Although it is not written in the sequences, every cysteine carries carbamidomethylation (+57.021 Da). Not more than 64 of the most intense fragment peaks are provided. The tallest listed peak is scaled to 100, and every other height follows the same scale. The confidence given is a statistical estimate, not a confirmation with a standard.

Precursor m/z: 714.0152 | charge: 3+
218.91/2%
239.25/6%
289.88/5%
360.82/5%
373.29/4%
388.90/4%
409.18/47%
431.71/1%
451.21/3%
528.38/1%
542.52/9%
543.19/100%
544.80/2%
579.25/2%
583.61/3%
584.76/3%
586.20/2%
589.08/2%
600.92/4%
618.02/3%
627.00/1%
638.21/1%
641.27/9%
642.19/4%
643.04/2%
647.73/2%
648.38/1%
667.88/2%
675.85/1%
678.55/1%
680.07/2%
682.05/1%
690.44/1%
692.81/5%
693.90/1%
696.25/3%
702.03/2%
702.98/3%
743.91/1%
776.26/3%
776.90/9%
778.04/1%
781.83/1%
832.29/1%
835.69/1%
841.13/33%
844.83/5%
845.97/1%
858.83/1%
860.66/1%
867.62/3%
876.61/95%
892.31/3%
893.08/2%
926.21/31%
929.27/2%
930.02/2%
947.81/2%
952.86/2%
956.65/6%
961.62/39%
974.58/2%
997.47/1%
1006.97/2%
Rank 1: AFAVAEEQEM[Oxidation]IAEVQRM[Oxidation]R
Confidence in the match: good, 90%
Modified residues: oxidation on M10 and oxidation on M17
Formula: C89H146N26O31S2
Theoretical neutral mass: 2139.0089 Da
Matched intensity: 43%
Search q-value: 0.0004
Protein match: Flotillin-like protein FloA (floA, A0A2T5IAC3)
Position in protein: 256-273
Protein's organism: Trichococcus patagoniensis
Order not fixed by the main ion series: A1-F2, E6-E9, M10-R18
Peak annotations: 583.61 [y9^2] | 584.76 [y14^3] | 641.27 [y16^3] | 702.98 [y11-H2O^2] | 841.13 [y13^2] | 876.61 [y14^2] | 926.21 [y15^2] | 961.62 [y16^2] | 974.58 [b17-H2O^2]

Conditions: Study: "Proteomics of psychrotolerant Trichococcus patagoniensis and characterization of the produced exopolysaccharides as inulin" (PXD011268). The sample analysed here came from Trichococcus patagoniensis. For digestion, trypsin was used. MS/MS on LTQ Orbitrap, fragmentation by CID. Fragments were measured at unit resolution, so match them within 0.5 m/z.